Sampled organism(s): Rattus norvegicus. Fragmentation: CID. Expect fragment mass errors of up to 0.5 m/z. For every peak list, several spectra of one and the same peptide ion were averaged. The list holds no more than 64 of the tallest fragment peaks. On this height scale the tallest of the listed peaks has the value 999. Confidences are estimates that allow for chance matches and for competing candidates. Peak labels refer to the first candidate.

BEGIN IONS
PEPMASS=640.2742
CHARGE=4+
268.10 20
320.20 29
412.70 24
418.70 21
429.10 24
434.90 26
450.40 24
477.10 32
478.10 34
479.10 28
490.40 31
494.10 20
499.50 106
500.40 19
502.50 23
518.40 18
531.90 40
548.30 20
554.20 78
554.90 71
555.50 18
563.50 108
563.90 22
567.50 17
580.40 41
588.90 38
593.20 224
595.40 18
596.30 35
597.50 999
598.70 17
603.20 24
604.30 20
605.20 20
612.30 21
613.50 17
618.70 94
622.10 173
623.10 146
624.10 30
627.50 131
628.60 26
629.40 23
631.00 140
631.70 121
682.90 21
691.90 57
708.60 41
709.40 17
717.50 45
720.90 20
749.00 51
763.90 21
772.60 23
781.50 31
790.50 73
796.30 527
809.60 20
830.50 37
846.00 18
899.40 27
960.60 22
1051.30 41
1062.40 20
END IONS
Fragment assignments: 499.50 = y9 2+, 563.50 = y10 2+, 627.50 = y11 2+, 691.90 = y12 2+, 749.00 = y13 2+, 830.50 = y14 2+, 796.30 = y20 3+, 899.40 = b8, 717.50 = b12 2+, 781.50 = b13 2+, 618.70 = y11-H2O 2+ or y11-NH3 2+
Best candidate: GDPECHLFYNEQQENDGAHAQR - 99%
PTMs: none | Molecular formula: C106H152N34O39S | Calculated monoisotopic mass: 2557.0677 Da | From protein: Insulin-like growth factor-binding protein 2 (Igfbp2, P12843) | Residues: 281-302 | Organism: Rattus norvegicus